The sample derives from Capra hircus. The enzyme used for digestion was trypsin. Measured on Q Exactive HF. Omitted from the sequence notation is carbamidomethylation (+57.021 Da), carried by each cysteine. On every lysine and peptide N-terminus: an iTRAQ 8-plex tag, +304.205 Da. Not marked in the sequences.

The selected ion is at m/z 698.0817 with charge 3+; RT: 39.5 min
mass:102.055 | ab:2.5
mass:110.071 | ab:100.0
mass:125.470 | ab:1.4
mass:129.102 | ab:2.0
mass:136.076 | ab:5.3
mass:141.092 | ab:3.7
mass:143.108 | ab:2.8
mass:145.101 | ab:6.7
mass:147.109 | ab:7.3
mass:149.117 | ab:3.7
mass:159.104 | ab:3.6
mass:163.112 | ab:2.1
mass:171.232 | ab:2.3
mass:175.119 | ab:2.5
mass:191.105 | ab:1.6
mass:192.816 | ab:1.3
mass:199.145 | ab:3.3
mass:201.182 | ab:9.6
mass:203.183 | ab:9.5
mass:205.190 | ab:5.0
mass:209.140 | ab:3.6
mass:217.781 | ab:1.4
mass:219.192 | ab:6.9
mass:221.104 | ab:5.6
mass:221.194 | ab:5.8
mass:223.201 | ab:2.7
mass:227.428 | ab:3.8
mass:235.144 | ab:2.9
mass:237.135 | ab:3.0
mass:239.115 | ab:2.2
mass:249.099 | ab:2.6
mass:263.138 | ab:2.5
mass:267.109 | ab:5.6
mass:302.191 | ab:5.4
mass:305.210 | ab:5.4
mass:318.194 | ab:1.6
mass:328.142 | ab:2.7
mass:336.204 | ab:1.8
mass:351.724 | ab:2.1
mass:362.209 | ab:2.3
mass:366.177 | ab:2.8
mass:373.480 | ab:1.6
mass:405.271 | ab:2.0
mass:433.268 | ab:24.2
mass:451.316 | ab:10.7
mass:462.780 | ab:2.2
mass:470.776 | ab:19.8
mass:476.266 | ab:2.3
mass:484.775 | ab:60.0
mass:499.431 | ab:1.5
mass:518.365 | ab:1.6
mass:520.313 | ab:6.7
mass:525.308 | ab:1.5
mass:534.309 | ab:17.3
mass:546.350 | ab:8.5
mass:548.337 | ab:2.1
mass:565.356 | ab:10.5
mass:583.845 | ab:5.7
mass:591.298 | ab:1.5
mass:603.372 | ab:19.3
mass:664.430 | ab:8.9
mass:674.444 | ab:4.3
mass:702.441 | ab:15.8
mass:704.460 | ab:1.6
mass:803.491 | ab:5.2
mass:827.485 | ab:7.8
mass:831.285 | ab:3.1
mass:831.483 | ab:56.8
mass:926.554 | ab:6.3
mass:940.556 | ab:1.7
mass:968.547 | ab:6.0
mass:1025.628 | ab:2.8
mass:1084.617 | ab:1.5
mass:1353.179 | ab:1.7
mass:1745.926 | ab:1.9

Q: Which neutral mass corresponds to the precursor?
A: 2091.223 Da. Working: subtract the proton mass 1.00728 from the m/z, then multiply by 3.

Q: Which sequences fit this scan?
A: QIGVEHVVVYVNK
Reliability: almost certain, 99%
Competing matches: n/a

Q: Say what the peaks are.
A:
* 102.055 = imm E
* 110.071 = imm H
* 136.076 = imm Y
* 199.145 = int(VV)
* 209.140 = int(HV-28)
* 235.144 = int(VY-28)
* 237.135 = int(HV)
* 239.115 = int(EH-28)
* 249.099 = int(EH-18)
* 263.138 = int(VY)
* 267.109 = int(EH)
* 305.210 = whole tag
* 336.204 = int(HVV)
* 366.177 = int(VEH)
* 405.271 = a1
* 433.268 = b1
* 451.316 = y1
* 476.266 = b6-17(2+)
* 484.775 = b6(2+)
* 518.365 = a2
* 525.308 = b7-18(2+)
* 534.309 = b7(2+)
* 546.350 = b2
* 548.337 = y2-17
* 565.356 = y2
* 583.845 = b8(2+)
* 603.372 = b3
* 664.430 = y3
* 674.444 = a4
* 702.441 = b4
* 803.491 = a5
* 827.485 = y4
* 831.483 = b5
* 926.554 = y5
* 968.547 = b6
* 1025.628 = y6